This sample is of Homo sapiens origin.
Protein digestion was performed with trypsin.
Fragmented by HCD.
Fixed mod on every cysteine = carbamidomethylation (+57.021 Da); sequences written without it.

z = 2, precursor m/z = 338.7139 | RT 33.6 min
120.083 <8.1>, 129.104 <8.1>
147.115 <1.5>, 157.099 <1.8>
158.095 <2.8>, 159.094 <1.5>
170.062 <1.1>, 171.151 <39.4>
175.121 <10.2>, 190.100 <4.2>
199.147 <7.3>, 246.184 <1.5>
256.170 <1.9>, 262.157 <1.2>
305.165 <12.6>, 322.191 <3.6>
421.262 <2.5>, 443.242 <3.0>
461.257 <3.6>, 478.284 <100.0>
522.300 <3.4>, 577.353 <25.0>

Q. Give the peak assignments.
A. 175.121 y1 +R | 322.191 y2 +F | 421.262 y3 +V | 478.284 y4 +G | 577.353 y5 +V | 199.147 b2 +VV | 256.170 b3 +G | 158.095 y1-NH3 | 305.165 y2-NH3 | 461.257 y4-NH3 | 171.151 a2 | 129.104 VG-CO internal | 157.099 VG internal | 120.083 Imm-F

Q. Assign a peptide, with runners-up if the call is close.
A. {"VVGVFR": "almost certain, 99%"}

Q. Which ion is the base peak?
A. What appears at m/z 478.284 is y4, namely the last 4 residues (GVFR), charge 1+.

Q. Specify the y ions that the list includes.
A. y1, y2, y3, y4 and y5.